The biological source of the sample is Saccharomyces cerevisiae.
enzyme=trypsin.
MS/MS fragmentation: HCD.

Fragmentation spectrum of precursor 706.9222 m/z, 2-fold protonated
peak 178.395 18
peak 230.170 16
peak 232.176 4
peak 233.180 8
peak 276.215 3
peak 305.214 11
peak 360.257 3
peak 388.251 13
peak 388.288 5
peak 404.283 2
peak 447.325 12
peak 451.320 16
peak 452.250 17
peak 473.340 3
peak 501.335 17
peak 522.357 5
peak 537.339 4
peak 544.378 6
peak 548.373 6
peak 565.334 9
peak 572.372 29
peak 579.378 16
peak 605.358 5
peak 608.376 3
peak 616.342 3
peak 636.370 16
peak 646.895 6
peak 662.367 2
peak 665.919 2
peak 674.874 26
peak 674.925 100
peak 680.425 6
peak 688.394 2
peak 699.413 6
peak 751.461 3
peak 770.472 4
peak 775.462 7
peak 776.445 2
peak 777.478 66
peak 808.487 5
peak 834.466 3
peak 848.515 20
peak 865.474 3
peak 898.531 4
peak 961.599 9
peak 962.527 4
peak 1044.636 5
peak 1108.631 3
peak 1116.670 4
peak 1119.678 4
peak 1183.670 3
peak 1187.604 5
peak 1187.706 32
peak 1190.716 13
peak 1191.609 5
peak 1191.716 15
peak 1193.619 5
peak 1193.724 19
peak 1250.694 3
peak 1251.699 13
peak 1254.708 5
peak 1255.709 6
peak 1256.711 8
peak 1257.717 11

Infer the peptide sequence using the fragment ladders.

With m/z 706.9222 and charge 2+, the precursor has a neutral mass of 1411.830 Da.

Here is the y series, read from the C-terminus and starting from water plus a proton (19.018):
y1 451.320: +432.302 = K(+304.21)
y2 522.357: +71.037 = A
y3 579.378: +57.021 = G
y4 680.425: +101.047 = T
y5 777.478: +97.053 = P
y6 848.515: +71.037 = A
y7 961.599: +113.084 = L/I
Remaining mass between the last y ion and MH+: 451.24 = M(+15.99) with the terminal +304.21

Reading the b ions from the N-terminus, with a proton (1.007) as the start:
b1 452.250: +451.243 = M(+15.99) with the terminal +304.21
b2 565.334: +113.084 = L/I
b3 636.370: +71.036 = A
b5 834.466: +198.096 = possibly P + T
b(n) 962.527: +128.061 = possibly Q, or A + G
(MH+ - H2O) less the final b ion: 432.30 = K(+304.21)

Match = [TMTpro]-M[Oxidation]IAPTGAK[TMTpro], mass (calc.) = 1411.835 Da. Telling L from I takes more than these masses.

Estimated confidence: high
Peaks accounted for: 305.21 = whole tag, 451.32 = y1, 452.25 = b1, 501.34 = b2-CH4SO, 522.36 = y2, 537.34 = a2, 565.33 = b2, 572.37 = b3-CH4SO, 579.38 = y3, 608.38 = a3, 636.37 = b3, 674.93 = precursor-CH4SO(2+), 680.43 = y4, 770.47 = b5-CH4SO, 777.48 = y5, 834.47 = b5, 848.52 = y6, 898.53 = b7-CH4SO, 961.60 = y7, 962.53 = b7